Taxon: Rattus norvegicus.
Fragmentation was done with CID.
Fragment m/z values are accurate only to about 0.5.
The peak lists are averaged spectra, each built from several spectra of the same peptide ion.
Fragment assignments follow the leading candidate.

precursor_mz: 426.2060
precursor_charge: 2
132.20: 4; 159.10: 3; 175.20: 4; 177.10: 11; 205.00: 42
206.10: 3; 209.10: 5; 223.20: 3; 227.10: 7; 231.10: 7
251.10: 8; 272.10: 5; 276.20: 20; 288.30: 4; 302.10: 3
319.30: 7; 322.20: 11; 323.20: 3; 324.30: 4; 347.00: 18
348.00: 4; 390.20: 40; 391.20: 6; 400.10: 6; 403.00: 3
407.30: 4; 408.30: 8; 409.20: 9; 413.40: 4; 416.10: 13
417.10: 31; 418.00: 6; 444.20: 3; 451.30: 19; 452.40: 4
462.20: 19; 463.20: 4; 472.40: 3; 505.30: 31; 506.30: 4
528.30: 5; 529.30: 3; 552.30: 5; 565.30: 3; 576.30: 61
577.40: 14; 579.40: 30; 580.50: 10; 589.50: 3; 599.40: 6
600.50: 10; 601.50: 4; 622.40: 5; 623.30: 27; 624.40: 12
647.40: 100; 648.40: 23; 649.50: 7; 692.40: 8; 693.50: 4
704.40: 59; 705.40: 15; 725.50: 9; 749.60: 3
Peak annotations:
159.10 imm. W
177.10 a2
205.00 b2
276.20 b3
390.20 y3
391.20 y3 iso1
417.10 precursor-18(2+)
444.20 b5-18
462.20 b5
463.20 b5 iso1
505.30 y4
506.30 y4 iso1
576.30 y5
577.40 y5 iso1
647.40 y6
704.40 y7
705.40 b7
Proposed peptide: FGAADWGK - 99%
Mods: none
Matched intensity: 56%
Bond coverage: 6 of 7
Order taken from the database: W6-G7